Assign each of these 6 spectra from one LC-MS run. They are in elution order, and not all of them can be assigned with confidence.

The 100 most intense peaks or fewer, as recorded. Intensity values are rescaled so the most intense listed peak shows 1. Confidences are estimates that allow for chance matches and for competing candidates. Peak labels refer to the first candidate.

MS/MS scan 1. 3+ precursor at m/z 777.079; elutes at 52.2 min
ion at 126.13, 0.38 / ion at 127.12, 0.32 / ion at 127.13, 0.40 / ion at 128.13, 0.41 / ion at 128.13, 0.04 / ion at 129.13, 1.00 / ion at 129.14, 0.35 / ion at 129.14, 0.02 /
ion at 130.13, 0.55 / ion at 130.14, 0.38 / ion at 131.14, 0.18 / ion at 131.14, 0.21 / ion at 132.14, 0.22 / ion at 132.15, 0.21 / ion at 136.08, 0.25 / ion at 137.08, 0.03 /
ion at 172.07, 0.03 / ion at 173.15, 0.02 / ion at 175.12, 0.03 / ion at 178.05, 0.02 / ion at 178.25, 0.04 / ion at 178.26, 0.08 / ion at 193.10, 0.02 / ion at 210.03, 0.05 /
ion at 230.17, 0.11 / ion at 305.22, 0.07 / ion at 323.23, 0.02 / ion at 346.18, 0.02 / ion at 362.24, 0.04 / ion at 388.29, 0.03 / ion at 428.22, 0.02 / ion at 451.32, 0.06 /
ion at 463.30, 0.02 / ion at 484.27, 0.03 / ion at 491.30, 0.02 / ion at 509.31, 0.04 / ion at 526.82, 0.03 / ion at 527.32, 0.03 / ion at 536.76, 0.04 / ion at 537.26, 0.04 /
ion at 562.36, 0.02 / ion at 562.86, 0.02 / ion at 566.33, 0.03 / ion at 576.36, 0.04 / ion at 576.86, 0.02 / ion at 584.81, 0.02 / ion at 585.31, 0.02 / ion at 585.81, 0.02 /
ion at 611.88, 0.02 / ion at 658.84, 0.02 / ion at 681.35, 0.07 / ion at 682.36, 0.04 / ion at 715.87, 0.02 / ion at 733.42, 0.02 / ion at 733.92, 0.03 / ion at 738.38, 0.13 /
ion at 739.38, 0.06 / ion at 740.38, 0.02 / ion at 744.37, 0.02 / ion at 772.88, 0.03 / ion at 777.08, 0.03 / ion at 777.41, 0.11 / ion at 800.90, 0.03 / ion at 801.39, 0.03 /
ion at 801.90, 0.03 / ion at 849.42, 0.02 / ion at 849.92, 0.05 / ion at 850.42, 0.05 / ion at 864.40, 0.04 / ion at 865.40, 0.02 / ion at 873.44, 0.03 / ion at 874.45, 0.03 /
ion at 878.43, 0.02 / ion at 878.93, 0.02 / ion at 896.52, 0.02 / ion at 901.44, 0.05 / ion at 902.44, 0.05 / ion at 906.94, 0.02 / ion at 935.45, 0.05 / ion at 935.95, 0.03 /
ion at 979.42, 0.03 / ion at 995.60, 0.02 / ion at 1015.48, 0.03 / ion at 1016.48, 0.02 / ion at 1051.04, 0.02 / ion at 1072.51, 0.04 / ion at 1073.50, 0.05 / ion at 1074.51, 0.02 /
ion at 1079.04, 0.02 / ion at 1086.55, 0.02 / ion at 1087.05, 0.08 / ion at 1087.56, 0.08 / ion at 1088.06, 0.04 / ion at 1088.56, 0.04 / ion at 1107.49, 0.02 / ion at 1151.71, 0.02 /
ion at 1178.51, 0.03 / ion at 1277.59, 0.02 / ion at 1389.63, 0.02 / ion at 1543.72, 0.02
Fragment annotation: nothing assigned
Suggested sequence: no reliable match
Neutral mass: 2328.215 Da

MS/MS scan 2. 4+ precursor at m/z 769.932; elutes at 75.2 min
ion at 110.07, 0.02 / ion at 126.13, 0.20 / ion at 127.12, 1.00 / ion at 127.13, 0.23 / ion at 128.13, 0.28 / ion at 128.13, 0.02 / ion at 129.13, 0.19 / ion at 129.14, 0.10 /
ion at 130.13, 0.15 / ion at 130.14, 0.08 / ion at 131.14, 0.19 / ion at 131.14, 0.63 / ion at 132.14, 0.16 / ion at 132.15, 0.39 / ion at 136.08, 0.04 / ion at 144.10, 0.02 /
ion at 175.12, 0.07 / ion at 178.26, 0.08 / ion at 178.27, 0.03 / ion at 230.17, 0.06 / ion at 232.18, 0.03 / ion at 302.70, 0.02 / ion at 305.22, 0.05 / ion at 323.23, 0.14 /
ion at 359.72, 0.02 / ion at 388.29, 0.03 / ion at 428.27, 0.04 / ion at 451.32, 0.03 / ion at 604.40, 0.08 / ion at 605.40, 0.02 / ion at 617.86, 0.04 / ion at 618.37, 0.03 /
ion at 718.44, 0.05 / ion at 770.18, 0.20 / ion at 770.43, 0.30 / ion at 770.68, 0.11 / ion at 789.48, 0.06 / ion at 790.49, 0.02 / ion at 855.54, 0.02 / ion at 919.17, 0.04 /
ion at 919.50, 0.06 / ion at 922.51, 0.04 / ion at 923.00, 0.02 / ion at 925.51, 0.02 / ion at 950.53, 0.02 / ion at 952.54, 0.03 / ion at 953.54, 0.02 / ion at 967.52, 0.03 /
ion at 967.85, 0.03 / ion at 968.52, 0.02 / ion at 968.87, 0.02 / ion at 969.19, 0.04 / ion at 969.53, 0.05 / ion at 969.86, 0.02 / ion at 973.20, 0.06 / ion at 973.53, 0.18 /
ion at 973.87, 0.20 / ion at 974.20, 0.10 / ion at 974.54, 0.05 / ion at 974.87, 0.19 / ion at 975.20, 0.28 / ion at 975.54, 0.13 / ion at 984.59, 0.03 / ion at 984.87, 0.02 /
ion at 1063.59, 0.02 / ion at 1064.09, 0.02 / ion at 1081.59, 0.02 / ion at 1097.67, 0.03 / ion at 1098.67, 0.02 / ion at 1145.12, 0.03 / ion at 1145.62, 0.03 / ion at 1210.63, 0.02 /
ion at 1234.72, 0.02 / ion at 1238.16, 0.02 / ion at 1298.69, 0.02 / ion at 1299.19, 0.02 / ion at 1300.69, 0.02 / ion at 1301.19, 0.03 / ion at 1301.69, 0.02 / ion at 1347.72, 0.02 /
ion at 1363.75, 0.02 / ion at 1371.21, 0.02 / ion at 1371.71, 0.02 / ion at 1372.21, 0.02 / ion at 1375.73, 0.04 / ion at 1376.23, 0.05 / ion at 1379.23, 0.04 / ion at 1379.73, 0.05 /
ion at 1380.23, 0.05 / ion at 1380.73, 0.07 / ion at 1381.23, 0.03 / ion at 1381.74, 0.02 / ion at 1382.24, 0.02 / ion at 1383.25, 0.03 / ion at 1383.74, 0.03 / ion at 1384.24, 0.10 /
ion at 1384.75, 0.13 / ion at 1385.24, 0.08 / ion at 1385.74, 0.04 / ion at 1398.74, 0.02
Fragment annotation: nothing assigned
Suggested sequence: unassigned
Neutral mass: 3075.699 Da

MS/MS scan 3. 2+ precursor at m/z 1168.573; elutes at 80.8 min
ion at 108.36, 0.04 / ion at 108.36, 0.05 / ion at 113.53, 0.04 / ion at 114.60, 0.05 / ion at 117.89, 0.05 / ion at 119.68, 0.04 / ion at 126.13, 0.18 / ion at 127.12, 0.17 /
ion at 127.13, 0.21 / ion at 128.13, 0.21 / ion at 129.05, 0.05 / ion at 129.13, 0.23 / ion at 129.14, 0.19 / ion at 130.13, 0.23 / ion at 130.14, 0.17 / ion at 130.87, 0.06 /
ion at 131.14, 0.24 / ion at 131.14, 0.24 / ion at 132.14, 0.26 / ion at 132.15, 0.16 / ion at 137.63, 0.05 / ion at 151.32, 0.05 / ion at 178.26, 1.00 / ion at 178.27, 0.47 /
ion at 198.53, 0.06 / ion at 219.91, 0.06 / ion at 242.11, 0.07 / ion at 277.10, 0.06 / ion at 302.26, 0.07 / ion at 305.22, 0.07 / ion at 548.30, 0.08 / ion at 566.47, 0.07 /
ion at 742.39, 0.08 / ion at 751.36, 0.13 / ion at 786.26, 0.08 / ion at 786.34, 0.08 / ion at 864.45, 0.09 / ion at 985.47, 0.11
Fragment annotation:
126.13,tag reporter
127.12,tag reporter
127.13,tag reporter
128.13,tag reporter
129.13,tag reporter
129.14,tag reporter
130.13,tag reporter
130.14,tag reporter
131.14,tag reporter
131.14,tag reporter
132.14,tag reporter
132.15,tag reporter
305.22,intact tag
548.30,b2
742.39,y6
985.47,y8
Suggested sequence: (+304.21)-ENIDIEAFDNEYGLAYR
Assignment confidence: 60%
Neutral mass: 2335.131 Da

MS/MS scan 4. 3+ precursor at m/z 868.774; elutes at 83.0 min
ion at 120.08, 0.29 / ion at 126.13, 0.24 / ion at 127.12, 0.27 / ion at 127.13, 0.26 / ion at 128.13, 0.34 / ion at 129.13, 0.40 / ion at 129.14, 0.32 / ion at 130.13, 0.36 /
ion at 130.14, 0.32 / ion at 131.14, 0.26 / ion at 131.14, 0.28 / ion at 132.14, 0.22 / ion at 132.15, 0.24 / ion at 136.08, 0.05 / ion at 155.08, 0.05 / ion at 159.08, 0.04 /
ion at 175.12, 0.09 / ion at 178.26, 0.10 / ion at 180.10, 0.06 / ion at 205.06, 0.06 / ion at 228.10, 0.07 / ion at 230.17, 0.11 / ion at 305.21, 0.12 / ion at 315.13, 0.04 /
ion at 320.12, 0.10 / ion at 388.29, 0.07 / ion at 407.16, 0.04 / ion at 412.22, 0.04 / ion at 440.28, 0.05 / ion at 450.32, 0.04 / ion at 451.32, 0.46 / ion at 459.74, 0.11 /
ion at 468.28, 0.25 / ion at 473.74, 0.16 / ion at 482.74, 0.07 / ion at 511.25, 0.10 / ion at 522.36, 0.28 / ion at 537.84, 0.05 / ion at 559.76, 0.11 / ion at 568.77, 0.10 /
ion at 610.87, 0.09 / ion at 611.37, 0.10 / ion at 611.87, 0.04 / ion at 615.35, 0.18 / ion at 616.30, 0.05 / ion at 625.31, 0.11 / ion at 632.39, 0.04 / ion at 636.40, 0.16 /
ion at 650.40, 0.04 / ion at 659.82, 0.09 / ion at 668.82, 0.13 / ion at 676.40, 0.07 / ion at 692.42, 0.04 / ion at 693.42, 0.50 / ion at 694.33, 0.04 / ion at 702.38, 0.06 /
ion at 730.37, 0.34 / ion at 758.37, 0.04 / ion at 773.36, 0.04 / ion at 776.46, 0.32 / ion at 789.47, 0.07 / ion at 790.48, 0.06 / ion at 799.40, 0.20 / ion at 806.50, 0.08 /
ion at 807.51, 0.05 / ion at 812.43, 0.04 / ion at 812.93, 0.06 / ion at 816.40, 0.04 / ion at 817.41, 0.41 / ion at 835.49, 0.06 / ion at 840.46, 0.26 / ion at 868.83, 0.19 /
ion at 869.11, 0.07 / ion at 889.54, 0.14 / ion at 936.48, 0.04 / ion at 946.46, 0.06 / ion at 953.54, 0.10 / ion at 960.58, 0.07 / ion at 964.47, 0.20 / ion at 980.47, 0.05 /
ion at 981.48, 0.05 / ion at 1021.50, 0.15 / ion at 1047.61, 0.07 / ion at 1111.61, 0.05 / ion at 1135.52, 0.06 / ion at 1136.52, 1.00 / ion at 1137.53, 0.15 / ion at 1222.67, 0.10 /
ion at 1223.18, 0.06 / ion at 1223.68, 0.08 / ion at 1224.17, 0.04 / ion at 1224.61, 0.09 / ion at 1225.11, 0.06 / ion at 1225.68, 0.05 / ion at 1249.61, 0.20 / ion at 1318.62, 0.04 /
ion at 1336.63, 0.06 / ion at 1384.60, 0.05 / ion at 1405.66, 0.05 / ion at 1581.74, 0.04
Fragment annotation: nothing assigned
Suggested sequence: no reliable match
Neutral mass: 2603.300 Da
Part of the spectrum fits: (+304.21)-YFDSFGDLSSASAIM(+15.99)GNAK(+304.21) (3+, m/z 869.11): y1 451.32, y2 522.36, b2 615.35, y3 636.40, y4 693.42, b3 730.37, b4 817.41, y5 840.46, y6 953.54, b5 964.47, b6 1021.50, y8 1111.61, b7 1136.52, b8 1249.61, b9 1336.63, b12 1581.74

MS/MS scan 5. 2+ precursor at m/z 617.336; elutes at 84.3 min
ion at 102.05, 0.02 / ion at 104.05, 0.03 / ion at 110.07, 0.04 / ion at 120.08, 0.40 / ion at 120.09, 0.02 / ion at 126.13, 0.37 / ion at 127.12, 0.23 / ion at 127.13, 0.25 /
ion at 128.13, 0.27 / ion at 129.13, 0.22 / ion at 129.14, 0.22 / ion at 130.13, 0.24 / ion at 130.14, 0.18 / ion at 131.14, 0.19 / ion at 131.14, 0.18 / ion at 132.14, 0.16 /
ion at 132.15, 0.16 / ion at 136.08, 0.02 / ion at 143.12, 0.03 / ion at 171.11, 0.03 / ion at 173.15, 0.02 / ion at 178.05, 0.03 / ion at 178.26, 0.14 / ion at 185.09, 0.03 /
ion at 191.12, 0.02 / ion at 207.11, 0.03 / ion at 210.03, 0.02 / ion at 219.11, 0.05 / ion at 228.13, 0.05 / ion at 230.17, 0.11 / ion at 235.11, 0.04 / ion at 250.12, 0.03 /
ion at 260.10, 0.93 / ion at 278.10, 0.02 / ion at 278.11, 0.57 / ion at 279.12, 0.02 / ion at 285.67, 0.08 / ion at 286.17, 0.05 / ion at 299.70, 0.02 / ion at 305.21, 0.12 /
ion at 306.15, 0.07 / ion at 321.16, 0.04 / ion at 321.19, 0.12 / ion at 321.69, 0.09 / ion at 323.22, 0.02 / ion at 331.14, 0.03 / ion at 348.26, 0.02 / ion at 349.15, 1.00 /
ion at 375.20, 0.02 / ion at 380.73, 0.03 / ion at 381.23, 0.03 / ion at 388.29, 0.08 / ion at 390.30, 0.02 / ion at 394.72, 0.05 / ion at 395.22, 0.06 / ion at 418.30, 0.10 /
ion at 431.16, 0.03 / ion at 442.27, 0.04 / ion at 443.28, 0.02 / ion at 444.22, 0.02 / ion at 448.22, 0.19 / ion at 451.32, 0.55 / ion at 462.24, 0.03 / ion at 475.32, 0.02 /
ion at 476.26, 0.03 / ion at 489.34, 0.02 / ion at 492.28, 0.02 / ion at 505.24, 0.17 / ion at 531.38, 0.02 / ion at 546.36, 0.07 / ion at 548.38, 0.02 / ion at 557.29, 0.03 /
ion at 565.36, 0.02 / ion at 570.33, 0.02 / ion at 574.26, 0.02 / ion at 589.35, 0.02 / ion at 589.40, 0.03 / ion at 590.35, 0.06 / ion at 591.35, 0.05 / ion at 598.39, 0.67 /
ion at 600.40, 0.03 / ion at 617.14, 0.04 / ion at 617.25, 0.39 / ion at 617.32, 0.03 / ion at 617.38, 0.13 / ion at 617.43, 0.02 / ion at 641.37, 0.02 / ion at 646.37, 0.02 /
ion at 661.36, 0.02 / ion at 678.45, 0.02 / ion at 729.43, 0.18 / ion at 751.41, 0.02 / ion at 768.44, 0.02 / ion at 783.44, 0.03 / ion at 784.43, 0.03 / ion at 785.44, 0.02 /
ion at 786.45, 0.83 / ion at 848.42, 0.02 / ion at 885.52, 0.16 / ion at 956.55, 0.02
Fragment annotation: nothing assigned
Suggested sequence: no peptide assigned
Neutral mass: 1232.657 Da

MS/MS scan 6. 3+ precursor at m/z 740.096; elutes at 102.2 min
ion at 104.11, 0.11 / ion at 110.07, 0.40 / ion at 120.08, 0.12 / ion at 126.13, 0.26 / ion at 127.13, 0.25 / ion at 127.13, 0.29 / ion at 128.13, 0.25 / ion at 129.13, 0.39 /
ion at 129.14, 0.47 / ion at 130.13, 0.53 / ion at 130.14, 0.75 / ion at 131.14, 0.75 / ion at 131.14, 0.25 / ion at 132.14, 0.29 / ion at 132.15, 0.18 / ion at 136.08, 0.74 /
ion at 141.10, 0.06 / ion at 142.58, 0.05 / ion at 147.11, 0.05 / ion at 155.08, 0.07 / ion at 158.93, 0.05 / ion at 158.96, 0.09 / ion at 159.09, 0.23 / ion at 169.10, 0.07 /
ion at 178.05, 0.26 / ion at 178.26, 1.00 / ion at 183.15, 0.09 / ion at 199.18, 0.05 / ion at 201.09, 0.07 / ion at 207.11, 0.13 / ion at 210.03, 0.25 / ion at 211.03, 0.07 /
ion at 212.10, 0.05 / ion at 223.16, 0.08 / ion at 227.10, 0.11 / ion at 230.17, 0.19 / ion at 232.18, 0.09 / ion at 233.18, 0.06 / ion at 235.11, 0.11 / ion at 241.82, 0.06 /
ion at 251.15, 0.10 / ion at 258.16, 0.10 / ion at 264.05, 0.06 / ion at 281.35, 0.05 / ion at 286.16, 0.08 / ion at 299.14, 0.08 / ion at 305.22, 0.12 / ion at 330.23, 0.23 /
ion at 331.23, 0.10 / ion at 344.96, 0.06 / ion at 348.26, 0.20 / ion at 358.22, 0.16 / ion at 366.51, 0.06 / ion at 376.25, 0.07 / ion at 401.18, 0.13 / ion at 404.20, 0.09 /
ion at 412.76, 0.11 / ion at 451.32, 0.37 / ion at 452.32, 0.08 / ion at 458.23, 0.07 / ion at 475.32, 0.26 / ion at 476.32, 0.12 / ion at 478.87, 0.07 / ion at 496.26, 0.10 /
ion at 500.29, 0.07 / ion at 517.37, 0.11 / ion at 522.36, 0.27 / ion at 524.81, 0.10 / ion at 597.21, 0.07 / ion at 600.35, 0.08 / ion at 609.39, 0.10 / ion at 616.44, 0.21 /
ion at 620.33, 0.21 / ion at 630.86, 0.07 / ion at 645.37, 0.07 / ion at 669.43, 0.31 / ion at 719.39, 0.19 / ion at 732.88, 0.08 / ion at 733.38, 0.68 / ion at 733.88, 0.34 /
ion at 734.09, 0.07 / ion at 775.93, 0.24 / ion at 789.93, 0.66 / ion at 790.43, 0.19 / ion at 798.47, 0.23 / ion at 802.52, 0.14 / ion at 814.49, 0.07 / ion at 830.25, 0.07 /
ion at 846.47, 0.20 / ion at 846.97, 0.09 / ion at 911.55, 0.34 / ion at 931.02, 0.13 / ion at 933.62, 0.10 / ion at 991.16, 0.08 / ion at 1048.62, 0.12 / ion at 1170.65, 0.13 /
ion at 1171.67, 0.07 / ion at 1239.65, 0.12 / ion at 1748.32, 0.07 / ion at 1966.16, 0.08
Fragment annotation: nothing assigned
Suggested sequence: unidentified
Neutral mass: 2217.266 Da

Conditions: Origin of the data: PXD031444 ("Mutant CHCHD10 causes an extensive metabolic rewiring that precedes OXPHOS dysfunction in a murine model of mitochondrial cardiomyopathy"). The biological source of the sample is Mus musculus. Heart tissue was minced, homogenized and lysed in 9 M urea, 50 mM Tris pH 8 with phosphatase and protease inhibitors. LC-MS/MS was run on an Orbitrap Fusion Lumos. Recorded for this sample: material: heart. Proteins were cut into peptides with trypsin. Instrument = Orbitrap Fusion Lumos; fragmentation = HCD.